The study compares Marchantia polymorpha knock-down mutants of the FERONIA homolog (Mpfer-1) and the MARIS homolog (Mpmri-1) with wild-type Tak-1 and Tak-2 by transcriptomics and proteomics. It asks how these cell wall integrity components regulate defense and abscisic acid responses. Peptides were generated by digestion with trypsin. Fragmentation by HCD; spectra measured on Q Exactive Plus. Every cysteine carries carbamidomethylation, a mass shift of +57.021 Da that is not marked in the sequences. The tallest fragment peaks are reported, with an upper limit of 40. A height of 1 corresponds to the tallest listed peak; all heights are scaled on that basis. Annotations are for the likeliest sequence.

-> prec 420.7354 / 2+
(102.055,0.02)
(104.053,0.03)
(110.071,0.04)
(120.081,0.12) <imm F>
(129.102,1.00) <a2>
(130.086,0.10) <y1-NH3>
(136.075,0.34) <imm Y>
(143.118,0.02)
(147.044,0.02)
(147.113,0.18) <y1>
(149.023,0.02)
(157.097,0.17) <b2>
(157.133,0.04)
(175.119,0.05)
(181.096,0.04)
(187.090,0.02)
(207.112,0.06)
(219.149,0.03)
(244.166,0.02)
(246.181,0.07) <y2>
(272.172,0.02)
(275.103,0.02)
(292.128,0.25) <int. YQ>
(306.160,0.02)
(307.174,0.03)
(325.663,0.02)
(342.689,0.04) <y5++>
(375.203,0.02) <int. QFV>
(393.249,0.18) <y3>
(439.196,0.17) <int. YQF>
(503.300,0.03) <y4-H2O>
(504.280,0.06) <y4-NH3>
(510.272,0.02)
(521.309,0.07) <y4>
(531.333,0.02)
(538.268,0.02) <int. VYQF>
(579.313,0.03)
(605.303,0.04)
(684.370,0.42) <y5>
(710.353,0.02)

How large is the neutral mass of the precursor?
With 1.00728 as the proton mass, (m/z − 1.00728) × 2 = 839.456 Da.

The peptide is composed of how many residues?
Peptide length = 7 residues.

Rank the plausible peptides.
* GVYQFVK, 0.99

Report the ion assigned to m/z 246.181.
What appears at m/z 246.181 is y2, namely the last 2 residues (VK), charge 1+.